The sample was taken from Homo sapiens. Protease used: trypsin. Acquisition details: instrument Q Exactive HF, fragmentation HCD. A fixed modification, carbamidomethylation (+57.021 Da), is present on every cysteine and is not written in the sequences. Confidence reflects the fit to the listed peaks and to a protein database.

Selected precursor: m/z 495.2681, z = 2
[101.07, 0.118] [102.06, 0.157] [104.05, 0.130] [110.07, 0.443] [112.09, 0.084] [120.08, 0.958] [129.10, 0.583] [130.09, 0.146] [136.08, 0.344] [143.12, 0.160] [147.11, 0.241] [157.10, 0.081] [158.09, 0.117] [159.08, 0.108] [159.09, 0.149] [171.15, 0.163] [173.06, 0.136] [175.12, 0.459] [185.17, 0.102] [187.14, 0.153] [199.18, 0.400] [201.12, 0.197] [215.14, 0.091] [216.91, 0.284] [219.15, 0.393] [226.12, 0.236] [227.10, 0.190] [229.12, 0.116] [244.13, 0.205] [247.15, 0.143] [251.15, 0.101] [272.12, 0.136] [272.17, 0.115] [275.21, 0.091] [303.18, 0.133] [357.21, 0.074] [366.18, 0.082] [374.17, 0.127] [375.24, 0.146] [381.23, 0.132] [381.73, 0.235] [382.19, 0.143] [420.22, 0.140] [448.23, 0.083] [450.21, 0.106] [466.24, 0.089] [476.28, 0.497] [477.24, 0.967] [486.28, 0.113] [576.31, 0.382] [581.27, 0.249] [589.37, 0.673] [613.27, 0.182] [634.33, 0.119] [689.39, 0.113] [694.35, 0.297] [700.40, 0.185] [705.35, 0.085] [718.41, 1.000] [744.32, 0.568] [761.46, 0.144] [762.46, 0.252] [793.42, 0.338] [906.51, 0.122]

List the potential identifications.
#1 N(deam)GVELTSLR (high, 98%)

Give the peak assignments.
175.12: y1, 375.24: y3, 476.28: y4, 589.37: y5, 718.41: y6, 173.06: b2, 272.12: b3, 158.09: y1-17, 700.40: y6-18, 244.13: a3, 102.06: immonium E, 112.09: immonium R-17

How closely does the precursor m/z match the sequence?
Using the theoretical m/z of 495.2667, one obtains an error of +2.7 ppm.

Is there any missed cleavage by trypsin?
None present.

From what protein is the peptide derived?
GRIP1-associated protein 1 (GRIPAP1, Q4V328), residues 34 to 42.